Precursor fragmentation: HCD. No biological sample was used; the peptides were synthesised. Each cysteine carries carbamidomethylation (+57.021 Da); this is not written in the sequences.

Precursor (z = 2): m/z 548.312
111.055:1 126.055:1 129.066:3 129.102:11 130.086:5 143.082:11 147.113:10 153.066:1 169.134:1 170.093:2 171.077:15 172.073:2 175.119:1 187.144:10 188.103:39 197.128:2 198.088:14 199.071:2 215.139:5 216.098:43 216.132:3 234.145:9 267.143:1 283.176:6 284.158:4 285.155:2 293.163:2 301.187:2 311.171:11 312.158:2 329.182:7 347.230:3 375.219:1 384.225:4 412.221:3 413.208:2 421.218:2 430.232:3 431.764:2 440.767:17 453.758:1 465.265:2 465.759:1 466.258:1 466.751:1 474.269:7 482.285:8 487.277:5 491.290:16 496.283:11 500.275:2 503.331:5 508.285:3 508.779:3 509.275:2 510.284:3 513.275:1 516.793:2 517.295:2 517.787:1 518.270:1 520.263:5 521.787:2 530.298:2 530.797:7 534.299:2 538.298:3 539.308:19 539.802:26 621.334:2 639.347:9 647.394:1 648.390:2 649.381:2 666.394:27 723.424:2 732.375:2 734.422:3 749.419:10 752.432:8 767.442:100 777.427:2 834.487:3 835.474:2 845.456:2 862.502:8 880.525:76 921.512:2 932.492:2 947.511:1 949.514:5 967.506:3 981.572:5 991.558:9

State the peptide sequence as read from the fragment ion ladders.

A precursor at m/z 548.312 with charge 2+ means a neutral mass of 1094.609 Da.

From a start of water plus a proton (19.018), the y ions read from the C-terminal end:
y1 147.113: +128.095 = K
y2 234.145: +87.032 = S
y3 347.230: +113.085 = L/I
y4 503.331: +156.101 = R
y5 666.394: +163.063 = Y
y6 767.442: +101.048 = T
y7 880.525: +113.083 = L/I
y8 981.572: +101.047 = T
From: last y ion; to: whole peptide (MH+); difference: 114.04 = N

b ions in order from the N-terminus, measured from a proton (1.007):
b2 216.098: +215.091 = possibly N + T, or Q + S
b3 329.182: +113.084 = L/I
b4 430.232: +101.050 = T
b? 949.514: +519.282 = a stretch of undetermined residues
Remainder from the last b ion to MH+ minus water: 128.09 = K

Result: NTLTYRISK, 1094.608 Da (calculated). Note that the steps do not separate L from I.

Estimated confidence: 99%
Peaks accounted for: 147.113 -> y1 | 234.145 -> y2 | 347.230 -> y3 | 503.331 -> y4 | 666.394 -> y5 | 767.442 -> y6 | 384.225 -> y6++ | 880.525 -> y7 | 440.767 -> y7++ | 981.572 -> y8 | 491.290 -> y8++ | 216.098 -> b2 | 329.182 -> b3 | 430.232 -> b4 | 949.514 -> b8 | 129.102 -> y1-H2O | 130.086 -> y1-NH3 | 216.132 -> y2-H2O | 648.390 -> y5-H2O | 375.219 -> y6-H2O++ | 431.764 -> y7-H2O++ | 482.285 -> y8-H2O++ | 198.088 -> b2-H2O | 199.071 -> b2-NH3 | 311.171 -> b3-H2O | 312.158 -> b3-NH3 | 412.221 -> b4-H2O | 413.208 -> b4-NH3 | 732.375 -> b6-NH3 | 845.456 -> b7-NH3 | 932.492 -> b8-NH3 | 466.258 -> b8-H2O++ | 466.751 -> b8-NH3++ | 188.103 -> a2 | 301.187 -> a3 | 921.512 -> a8 | 539.308 -> precursor-H2O++ | 539.802 -> precursor-NH3++ | 187.144 -> internal TL-CO | 197.128 -> internal TL-H2O | 215.139 -> internal TL | 421.218 -> internal TYR